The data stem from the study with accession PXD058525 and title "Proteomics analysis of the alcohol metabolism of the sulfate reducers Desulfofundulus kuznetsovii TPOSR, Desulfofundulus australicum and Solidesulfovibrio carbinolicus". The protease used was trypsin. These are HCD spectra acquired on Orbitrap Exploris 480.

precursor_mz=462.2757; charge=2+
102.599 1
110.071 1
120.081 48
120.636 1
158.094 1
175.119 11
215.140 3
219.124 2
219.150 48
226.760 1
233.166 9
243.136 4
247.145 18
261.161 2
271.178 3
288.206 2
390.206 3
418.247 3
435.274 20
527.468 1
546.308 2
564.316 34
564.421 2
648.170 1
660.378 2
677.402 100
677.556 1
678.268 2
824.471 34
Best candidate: VFLEFLR
Confidence in the match: 0.99
Modifications: none
Theoretical neutral mass: 922.5276 Da
Explained intensity: 96%
Protein match: Uncharacterized protein (C3Y92_18460, A0A4V0YRA4)
Residues: 37-43
Order not shown by the fragments: none
Marked peaks: 120.081 -> Imm-F, 158.094 -> y1-NH3, 175.119 -> y1, 215.140 -> int LE-CO, 219.150 -> a2, 233.166 -> int FL-CO, 243.136 -> int LE, 247.145 -> b2, 261.161 -> int FL, 271.178 -> y2-NH3, 288.206 -> y2, 390.206 -> int FLE, 418.247 -> y3-NH3, 435.274 -> y3, 546.308 -> y4-H2O, 564.316 -> y4, 660.378 -> y5-NH3, 677.402 -> y5, 824.471 -> y6